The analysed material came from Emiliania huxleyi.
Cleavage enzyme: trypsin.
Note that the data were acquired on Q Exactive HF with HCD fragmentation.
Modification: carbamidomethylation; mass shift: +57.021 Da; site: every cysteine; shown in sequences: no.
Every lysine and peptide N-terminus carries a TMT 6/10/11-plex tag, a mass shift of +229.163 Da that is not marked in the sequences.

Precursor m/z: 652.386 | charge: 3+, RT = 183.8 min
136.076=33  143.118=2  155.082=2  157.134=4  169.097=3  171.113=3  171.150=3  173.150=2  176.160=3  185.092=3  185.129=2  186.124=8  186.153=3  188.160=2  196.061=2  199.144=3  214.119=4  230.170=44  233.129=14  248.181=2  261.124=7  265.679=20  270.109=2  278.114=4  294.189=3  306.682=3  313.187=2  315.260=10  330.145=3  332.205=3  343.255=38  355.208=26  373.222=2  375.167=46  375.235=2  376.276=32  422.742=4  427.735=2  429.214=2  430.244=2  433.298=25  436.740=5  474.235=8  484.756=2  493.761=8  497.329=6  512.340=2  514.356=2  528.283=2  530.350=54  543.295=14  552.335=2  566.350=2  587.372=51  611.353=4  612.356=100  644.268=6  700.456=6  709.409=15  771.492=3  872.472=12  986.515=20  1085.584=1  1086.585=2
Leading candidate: LPGDPYNVVALGPGK
Estimated probability: 99%
Competing matches: none in contention
Mods: only the fixed ones | Formula: C85[13C]8H149N19[15N]2O24 | Theoretical neutral mass: 1954.1293 Da | Bond coverage: 13 of 14 | Observed mass: 1954.136 Da | Order not fixed by the main ion series: P2-G3
Assignments: immonium Y = 136.076; VA-28 internal = 143.118; PG internal = 155.082; AL-28 internal = 157.134; VA internal = 171.113; VV-28 internal = 171.150; AL internal = 185.129; NV-28 internal = 186.124; VV internal = 199.144; NV internal = 214.119; tag ion = 230.170; PY-28 internal = 233.129; PY internal = 261.124; y3^2+ = 265.679; PGD internal = 270.109; YN internal = 278.114; y4^2+ = 294.189; NVV internal = 313.187; a1 = 315.260; b1 = 343.255; PYN internal = 375.167; y1 = 376.276; y2 = 433.298; PYNV internal = 474.235; b3 = 497.329; y3-18 = 512.340; y3 = 530.350; y4 = 587.372; b4 = 612.356; PGDPYN internal = 644.268; y5 = 700.456; b5 = 709.409; y6 = 771.492; b6 = 872.472; b7 = 986.515; b8 = 1085.584; b8 13C = 1086.585